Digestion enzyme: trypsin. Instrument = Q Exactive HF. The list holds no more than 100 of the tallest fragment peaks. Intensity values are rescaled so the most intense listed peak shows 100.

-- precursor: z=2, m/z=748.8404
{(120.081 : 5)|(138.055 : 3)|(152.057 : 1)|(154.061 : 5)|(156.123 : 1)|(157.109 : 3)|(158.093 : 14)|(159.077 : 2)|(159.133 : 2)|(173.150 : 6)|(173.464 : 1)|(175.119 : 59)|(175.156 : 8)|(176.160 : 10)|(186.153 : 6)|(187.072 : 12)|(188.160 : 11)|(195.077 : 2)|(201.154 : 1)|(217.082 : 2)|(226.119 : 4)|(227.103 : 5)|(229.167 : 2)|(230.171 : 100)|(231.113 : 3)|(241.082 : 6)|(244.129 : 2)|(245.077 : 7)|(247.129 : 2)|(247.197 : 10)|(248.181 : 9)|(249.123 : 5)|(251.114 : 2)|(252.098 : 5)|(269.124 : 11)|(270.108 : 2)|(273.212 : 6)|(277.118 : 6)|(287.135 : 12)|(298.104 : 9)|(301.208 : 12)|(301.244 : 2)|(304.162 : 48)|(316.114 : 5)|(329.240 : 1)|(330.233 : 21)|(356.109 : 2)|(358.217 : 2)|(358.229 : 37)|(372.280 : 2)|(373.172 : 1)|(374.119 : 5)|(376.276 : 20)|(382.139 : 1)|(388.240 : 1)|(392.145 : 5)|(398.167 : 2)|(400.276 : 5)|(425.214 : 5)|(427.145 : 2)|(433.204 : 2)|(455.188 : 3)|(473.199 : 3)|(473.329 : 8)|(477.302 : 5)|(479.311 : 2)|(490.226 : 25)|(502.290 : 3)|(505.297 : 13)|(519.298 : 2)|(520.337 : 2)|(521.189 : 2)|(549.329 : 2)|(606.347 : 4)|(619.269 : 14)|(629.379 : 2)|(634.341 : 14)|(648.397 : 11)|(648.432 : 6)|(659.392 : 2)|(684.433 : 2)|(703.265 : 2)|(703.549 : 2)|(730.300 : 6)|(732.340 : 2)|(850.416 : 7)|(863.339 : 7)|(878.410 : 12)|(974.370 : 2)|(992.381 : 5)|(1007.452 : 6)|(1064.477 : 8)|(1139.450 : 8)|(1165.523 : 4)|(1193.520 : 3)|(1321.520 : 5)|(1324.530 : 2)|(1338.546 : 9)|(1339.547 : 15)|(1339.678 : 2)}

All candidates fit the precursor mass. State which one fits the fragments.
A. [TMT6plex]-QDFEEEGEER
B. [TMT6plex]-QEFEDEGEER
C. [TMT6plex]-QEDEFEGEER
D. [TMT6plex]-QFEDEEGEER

Selected: D, [TMT6plex]-QFEDEEGEER.

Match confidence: 99%
Peaks accounted for:
230.171 → whole tag
175.119 → y1
304.162 → y2
358.229 → b1
490.226 → y4
330.233 → a1
619.269 → y5
634.341 → b3
158.093 → y1-NH3
505.297 → b2
878.410 → b5
187.072 → internal EG
287.135 → y2-NH3
298.104 → internal EEG-H2O
1064.477 → b7
1139.450 → y9
245.077 → internal ED
863.339 → y7
850.416 → a5
1007.452 → b6
277.118 → internal FE
730.300 → y6-H2O
992.381 → y8
120.081 → immonium F
392.145 → internal FED
316.114 → internal EEG
477.302 → a2
374.119 → internal EDE
249.123 → internal FE-CO
606.347 → a3
1165.523 → a8
473.199 → y4-NH3
1193.520 → b8
157.109 → y1-H2O
521.189 → internal FEDE
217.082 → internal ED-CO
356.109 → internal EDE-H2O
433.204 → y3
974.370 → y8-H2O
732.340 → b4-NH3
159.077 → internal EG-CO